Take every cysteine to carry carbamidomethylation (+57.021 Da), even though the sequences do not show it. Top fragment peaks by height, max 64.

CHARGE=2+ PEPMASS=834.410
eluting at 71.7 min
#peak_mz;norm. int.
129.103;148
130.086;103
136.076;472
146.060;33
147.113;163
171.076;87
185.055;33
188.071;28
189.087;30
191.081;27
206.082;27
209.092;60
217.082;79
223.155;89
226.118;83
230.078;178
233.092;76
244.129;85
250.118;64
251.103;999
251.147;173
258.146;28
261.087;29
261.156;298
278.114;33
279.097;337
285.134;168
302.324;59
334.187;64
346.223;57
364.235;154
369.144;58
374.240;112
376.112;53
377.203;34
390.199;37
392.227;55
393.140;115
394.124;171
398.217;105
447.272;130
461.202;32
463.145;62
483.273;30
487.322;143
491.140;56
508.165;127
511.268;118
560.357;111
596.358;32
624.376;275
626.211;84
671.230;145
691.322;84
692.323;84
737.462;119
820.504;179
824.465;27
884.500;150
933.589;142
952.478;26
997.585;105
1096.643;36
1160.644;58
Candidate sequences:
* DYDNYIM(ox)IHLINK (very strong)
Modified residues: oxidation on M7; Calculated mass: 1666.8025 Da; Intensity explained: 70%; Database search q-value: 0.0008; Precursor neutral mass: 1666.805 Da
Annotation: y(1) (147.113), y(2) (261.156), y(3) (374.240), y(4) (487.322), y(5) (624.376), y(6) (737.462), y(7) (884.500), y(8) (997.585), y(9) (1160.644), b(2) (279.097), b(3) (394.124), b(4) (508.165), b(5) (671.230), y(1)-H2O (129.103), y(1)-NH3 (130.086), y(2)-NH3 (244.129), y(7)-CH4SO (820.504), y(8)-CH4SO (933.589), y(9)-CH4SO (1096.643), b(2)-H2O (261.087), b(3)-H2O (376.112), b(4)-NH3 (491.140), a(2) (251.103), int DN (230.078), int NY-CO (250.118), int NY (278.114), int IHL (364.235), int YDN (393.140), int IM(ox)IH (511.268), Y immonium (136.076)

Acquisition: Material from Mus musculus was analysed. Protease used: trypsin. Setup: Q Exactive, HCD.